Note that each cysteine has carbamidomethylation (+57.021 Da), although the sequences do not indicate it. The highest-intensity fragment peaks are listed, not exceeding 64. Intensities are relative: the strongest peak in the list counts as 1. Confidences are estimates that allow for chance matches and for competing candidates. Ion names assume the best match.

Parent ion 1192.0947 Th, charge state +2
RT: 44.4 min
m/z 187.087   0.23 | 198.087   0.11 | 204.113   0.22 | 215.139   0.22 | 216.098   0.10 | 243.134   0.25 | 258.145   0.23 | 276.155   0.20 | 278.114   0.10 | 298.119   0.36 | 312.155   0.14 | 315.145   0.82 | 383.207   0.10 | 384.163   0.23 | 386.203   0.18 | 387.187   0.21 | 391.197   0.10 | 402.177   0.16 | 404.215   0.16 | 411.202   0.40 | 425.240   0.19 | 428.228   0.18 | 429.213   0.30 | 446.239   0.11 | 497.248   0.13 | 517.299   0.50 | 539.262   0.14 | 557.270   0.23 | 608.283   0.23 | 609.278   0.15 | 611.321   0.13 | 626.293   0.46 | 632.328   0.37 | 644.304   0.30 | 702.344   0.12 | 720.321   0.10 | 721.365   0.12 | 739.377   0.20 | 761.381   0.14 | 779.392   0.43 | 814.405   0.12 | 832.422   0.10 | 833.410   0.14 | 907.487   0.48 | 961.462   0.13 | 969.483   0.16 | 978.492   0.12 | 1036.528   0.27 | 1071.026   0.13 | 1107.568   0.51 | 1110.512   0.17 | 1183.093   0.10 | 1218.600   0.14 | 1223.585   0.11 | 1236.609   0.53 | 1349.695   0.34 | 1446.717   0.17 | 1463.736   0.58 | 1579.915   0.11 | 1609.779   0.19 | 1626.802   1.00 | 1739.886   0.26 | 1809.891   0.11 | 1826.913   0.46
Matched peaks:
198.087,QS-H2O internal
215.139,a2
216.098,QS internal
243.134,b2
258.145,y2-H2O
276.155,y2
278.114,YN internal
315.145,WQ internal
386.203,y3-H2O
387.187,y3-NH3
391.197,IYN internal
402.177,WQS internal
404.215,y3
411.202,b3-H2O
428.228,LWQ internal
429.213,b3
517.299,y4
539.262,b4-H2O
557.270,b4
626.293,b5-H2O
632.328,y5
644.304,b5
739.377,b6-H2O
761.381,y6-H2O
779.392,y6
907.487,y7
969.483,y16-NH3 2+
1036.528,y8
1071.026,y17 2+
1107.568,y9
1183.093,precursor-H2O 2+
1218.600,y10-H2O
1236.609,y10
1349.695,y11
1446.717,y12-NH3
1463.736,y12
1609.779,y13-NH3
1626.802,y13
1739.886,y14
1809.891,y15-NH3
1826.913,y15
Candidate: ELWQSIYNLEAEKFDLQEK
ID confidence: very high
Modifications: none; Calculated mass: 2382.1743 Da; Explained intensity: 77%; Bond coverage: 16 of 18; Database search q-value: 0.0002; Species: Sus scrofa; Observed mass: 2382.175 Da; Order taken from the database: E1-L2, E18-K19

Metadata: Taxonomy: Sus scrofa domesticus. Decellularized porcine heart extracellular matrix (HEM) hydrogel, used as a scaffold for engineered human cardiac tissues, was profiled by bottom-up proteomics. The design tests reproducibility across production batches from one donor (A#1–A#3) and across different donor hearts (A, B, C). Enzymatic digestion was performed using trypsin. The measurements used Q Exactive HF as the mass spectrometer and HCD for fragmentation.